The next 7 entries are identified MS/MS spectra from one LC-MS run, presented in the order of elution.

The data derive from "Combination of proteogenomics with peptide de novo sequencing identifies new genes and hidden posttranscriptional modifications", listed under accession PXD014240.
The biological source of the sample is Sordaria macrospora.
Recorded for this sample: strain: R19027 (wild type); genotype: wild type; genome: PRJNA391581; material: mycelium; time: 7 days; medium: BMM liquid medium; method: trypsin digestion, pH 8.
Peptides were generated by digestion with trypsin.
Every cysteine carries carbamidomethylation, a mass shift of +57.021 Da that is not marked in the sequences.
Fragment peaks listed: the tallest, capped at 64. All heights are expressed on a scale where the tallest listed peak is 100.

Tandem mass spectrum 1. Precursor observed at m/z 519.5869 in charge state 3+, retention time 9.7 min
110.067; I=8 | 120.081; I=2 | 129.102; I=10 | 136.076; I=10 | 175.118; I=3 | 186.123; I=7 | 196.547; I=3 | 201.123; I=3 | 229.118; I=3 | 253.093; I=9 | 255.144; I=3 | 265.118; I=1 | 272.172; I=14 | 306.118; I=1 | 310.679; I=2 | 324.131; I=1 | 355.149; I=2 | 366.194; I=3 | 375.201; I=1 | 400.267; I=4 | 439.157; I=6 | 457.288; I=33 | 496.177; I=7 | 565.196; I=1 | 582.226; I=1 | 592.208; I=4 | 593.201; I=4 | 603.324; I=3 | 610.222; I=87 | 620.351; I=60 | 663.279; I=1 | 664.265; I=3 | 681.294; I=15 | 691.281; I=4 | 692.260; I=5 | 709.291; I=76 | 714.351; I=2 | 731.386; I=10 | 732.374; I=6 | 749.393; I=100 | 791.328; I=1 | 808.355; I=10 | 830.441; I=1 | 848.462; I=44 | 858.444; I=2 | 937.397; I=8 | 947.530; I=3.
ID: HDADGNVVEYGKPR 99%
Modified residues: none
Matched intensity: 94%
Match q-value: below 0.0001
Protein: Succinyl-CoA:3-ketoacid-coenzyme A transferase (SMACR_03604, A0A8S9A2P8)
Observed mass: 1555.739 Da
Interpreted peaks:
Y immonium	136.076
y1+	175.118
GK internal	186.123
VE-CO internal	201.123
VE internal	229.118
b2+	253.093
y2-NH3+	255.144
y2+	272.172
b3-H2O+	306.118
y5++	310.679
b3+	324.131
b7++	355.149
y6-H2O++	366.194
y6++	375.201
y3+	400.267
b4+	439.157
y4+	457.288
b5+	496.177
a6+	582.226
b6-H2O+	592.208
b6-NH3+	593.201
y5-NH3+	603.324
b6+	610.222
y5+	620.351
a7+	681.294
b7-H2O+	691.281
b7-NH3+	692.260
b7+	709.291
y6-H2O+	731.386
y6-NH3+	732.374
y6+	749.393
b8-NH3+	791.328
b8+	808.355
y7+	848.462
b9+	937.397
y8+	947.530

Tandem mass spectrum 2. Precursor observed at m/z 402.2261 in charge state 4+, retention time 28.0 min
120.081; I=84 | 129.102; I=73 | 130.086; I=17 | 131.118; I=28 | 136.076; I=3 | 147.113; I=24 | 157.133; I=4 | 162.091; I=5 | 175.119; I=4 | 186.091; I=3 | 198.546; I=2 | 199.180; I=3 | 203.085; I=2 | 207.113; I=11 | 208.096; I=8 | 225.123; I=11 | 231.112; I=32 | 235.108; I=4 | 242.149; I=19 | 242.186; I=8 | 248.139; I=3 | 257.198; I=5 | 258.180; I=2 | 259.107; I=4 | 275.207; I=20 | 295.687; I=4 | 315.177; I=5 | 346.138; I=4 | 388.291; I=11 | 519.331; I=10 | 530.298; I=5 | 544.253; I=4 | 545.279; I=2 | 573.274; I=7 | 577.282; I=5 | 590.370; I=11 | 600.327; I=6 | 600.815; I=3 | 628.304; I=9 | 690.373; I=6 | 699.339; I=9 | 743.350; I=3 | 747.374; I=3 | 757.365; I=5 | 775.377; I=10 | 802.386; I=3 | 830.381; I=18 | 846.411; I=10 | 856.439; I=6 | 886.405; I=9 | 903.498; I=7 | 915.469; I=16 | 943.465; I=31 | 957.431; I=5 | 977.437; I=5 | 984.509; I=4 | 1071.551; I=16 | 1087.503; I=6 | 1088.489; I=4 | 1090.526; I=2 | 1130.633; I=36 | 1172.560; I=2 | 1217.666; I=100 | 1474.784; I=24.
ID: LQFSARPSEAMIKK 99%
Modified residues: none
Matched intensity: 62%
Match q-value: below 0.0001
Protein: DNA-directed RNA polymerases I, II, and III subunit RPABC1 (SMACR_01684, A0A8S9A461)
Observed mass: 1604.875 Da
Interpreted peaks:
F immonium	120.081
y1-H2O+	129.102
y1-NH3+	130.086
y1+	147.113
AM internal	203.085
FS-CO internal	207.113
b2-NH3+	225.123
FS internal	235.108
b2+	242.149
IK internal	242.186
y2-H2O+	257.198
y2-NH3+	258.180
y2+	275.207
y5++	295.687
SAR internal	315.177
y3+	388.291
y4+	519.331
y9++	530.298
y5+	590.370
y11-H2O++	600.327
y8+	903.498
y10+	1130.633
y11+	1217.666
y13-H2O+	1474.784

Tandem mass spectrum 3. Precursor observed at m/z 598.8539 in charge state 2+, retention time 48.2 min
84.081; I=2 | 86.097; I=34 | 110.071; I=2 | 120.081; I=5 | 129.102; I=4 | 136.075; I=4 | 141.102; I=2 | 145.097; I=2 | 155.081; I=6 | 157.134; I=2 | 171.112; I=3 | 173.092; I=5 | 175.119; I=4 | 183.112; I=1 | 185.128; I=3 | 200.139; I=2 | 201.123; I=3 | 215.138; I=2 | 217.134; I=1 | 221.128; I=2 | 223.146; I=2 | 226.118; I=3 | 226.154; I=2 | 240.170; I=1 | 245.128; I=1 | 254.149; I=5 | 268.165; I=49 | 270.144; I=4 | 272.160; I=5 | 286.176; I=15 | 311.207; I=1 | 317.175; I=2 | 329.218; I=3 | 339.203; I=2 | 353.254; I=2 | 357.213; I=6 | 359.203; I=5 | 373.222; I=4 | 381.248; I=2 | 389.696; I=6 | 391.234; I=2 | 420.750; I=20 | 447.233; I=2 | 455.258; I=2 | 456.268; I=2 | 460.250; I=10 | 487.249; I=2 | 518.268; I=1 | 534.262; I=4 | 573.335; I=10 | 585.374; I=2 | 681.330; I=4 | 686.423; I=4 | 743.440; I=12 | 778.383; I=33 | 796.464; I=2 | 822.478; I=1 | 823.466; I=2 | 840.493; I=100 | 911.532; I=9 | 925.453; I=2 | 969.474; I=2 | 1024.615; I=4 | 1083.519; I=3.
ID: ATLAPGLITPSR 99%
Modified residues: none
Matched intensity: 71%
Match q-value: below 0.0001
Protein: Uncharacterized protein (SMACR_08856, A0A8S8ZE45)
Observed mass: 1195.693 Da
Interpreted peaks:
L/I immonium	86.097
a2+	145.097
b2-H2O+	155.081
LA-CO internal	157.134
b2+	173.092
y1+	175.119
LA internal	185.128
TL internal	215.138
APG internal	226.118
b3-H2O+	268.165
b3+	286.176
a4+	329.218
b4-H2O+	339.203
b4+	357.213
y3+	359.203
PGLI internal	381.248
y8++	420.750
y9++	456.268
y4+	460.250
y5+	573.335
y6+	686.423
y7+	743.440
y8-H2O+	822.478
y8-NH3+	823.466
y8+	840.493
y9+	911.532
y10+	1024.615
Probable co-eluting peptide: IGTFPFSANSR (2+), giving b2+ 171.112, b3+ 272.160, y4+ 447.233, y5+ 534.262, y6+ 681.330, y7+ 778.383, y8+ 925.453, y10+ 1083.519

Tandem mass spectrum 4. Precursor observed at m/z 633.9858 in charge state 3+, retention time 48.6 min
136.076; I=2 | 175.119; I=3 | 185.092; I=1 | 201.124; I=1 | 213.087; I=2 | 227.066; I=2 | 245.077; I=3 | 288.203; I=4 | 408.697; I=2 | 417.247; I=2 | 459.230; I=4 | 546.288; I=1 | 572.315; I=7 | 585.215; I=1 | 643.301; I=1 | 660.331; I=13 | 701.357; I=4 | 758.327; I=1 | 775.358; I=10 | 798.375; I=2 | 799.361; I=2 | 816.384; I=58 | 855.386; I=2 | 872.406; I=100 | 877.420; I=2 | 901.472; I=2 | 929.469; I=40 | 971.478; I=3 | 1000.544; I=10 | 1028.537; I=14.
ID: RTNSIEDLVPDNEELR 99%
Modified residues: none
Matched intensity: 99%
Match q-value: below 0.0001
Protein: TLC domain-containing protein (SMACR_00472, A0A8S9A1N3)
Observed mass: 1898.936 Da
Interpreted peaks:
y1+	175.119
PD-CO internal	185.092
SI internal	201.124
PD internal	213.087
ED-H2O internal	227.066
ED internal	245.077
y2+	288.203
b7++	408.697
y3+	417.247
b4+	459.230
y4+	546.288
b5+	572.315
PDNEE internal	585.215
y5-NH3+	643.301
y5+	660.331
b6+	701.357
y6-NH3+	758.327
y6+	775.358
b7-H2O+	798.375
b7-NH3+	799.361
b7+	816.384
y7-NH3+	855.386
y7+	872.406
a8+	901.472
b8+	929.469
y8+	971.478
a9+	1000.544
b9+	1028.537

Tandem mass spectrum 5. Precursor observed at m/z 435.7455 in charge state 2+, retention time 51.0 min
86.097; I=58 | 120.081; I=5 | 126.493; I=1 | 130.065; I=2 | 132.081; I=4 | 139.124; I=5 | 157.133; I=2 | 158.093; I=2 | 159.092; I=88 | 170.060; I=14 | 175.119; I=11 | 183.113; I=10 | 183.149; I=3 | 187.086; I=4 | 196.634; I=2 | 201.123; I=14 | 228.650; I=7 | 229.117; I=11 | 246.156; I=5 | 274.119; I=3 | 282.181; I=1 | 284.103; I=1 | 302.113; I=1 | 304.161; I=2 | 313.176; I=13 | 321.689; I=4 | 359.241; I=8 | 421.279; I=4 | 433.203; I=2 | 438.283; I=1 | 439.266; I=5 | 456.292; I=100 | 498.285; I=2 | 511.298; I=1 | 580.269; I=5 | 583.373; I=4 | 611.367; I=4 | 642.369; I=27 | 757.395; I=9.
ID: LDWPIAR 99%
Modified residues: none
Matched intensity: 83%
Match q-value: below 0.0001
Protein: Vacuolar aminopeptidase 1 (SMACR_04402, A0A8S8ZKZ4)
Observed mass: 869.476 Da
Interpreted peaks:
L/I immonium	86.097
y1-NH3+	158.093
W immonium	159.092
y1+	175.119
a2+	201.123
y4++	228.650
b2+	229.117
y2+	246.156
DW-CO internal	274.119
PIA internal	282.181
DW internal	302.113
y5-NH3++	313.176
y5++	321.689
y3+	359.241
y4-H2O+	438.283
y4-NH3+	439.266
y4+	456.292
y5+	642.369
y6+	757.395
Probable co-eluting peptide: LRPMLIFEER (3+), giving y2+ 304.161, y3+ 433.203, b4+ 498.285, y4+ 580.269, b5+ 611.367

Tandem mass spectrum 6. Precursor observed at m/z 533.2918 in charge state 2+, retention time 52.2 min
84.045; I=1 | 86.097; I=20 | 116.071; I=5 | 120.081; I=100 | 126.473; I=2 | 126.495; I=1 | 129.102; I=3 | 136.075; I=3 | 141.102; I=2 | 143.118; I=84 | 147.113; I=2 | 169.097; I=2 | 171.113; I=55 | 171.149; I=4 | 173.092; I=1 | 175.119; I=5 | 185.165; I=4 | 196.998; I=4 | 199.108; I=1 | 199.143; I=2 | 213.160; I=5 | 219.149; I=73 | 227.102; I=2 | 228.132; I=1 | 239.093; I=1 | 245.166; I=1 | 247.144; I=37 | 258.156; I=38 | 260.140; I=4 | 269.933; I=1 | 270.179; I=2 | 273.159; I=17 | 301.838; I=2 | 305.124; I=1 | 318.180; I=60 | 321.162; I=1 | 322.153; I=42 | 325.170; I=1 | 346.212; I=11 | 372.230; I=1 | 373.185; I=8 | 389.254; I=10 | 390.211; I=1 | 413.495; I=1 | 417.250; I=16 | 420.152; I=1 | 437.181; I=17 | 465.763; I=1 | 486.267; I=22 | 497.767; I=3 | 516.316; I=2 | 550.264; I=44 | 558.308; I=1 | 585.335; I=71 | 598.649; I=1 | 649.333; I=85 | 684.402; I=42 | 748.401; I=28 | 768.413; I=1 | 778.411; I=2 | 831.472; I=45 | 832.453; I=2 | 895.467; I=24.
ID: AVFVVLDM(ox)R 99%
Modified residues: oxidation on M8
Matched intensity: 93%
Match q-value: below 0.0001
Protein: Peptidase A1 domain-containing protein (SMACR_08186, A0A8S8ZKI9)
Observed mass: 1064.569 Da
Interpreted peaks:
L/I immonium	86.097
F immonium	120.081
a2+	143.118
b2+	171.113
VV-CO internal	171.149
y1+	175.119
VL-CO internal	185.165
VV internal	199.143
VL internal	213.160
VF-CO internal	219.149
VF internal	247.144
y2-CH4SO+	258.156
y2-NH3+	305.124
b3+	318.180
y2+	322.153
y5++	325.170
VFV internal	346.212
y3-CH4SO+	373.185
a4+	389.254
b4+	417.250
y3-NH3+	420.152
y3+	437.181
y4-CH4SO+	486.267
y8++	497.767
b5+	516.316
y4+	550.264
y5-CH4SO+	585.335
y5+	649.333
y6-CH4SO+	684.402
y6+	748.401
y7-CH4SO+	831.472
y7+	895.467

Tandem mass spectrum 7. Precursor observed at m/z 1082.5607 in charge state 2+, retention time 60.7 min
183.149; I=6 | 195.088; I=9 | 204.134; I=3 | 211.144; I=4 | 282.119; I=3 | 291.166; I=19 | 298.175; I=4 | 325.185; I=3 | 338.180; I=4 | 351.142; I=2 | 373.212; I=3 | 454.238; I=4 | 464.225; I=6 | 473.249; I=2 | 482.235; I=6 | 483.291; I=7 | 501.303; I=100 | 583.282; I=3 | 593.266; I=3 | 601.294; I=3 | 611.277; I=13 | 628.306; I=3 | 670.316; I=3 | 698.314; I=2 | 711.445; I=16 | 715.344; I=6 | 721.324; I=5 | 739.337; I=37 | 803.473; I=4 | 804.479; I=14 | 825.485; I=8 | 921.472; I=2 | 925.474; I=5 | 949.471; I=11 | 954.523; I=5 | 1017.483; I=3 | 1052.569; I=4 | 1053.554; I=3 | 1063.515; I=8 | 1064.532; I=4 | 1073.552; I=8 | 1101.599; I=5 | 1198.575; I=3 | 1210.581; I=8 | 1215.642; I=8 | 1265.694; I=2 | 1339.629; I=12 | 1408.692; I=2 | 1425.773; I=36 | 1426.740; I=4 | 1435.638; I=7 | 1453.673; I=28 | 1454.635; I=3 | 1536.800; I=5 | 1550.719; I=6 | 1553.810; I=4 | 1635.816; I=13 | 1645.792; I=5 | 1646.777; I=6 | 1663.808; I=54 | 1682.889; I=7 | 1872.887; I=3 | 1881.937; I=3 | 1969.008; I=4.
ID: HGSSIEQPINFENPIPLSGK 99%
Modified residues: none
Matched intensity: 85%
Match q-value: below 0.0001
Protein: Fatty acid synthase subunit beta (SMACR_00840, A0A8S8ZKQ6)
Observed mass: 2163.107 Da
Interpreted peaks:
PI-CO internal	183.149
b2+	195.088
y2+	204.134
PI internal	211.144
b3+	282.119
y3+	291.166
PLS internal	298.175
PIN internal	325.185
b4-H2O+	351.142
a5+	454.238
b5-H2O+	464.225
b5+	482.235
y5-H2O+	483.291
y5+	501.303
a6+	583.282
b6-H2O+	593.266
PINFE internal	601.294
b6+	611.277
b12++	670.316
y7+	711.445
PINFEN internal	715.344
b7-H2O+	721.324
b7+	739.337
y8+	825.485
a9+	921.472
b9+	949.471
y9+	954.523
b10+	1063.515
precursor-H2O++	1073.552
y10+	1101.599
b11+	1210.581
y11+	1215.642
b12+	1339.629
y13+	1425.773
b13+	1453.673
y14-NH3+	1536.800
b14+	1550.719
a15+	1635.816
b15-H2O+	1645.792
b15-NH3+	1646.777
b15+	1663.808
y15+	1682.889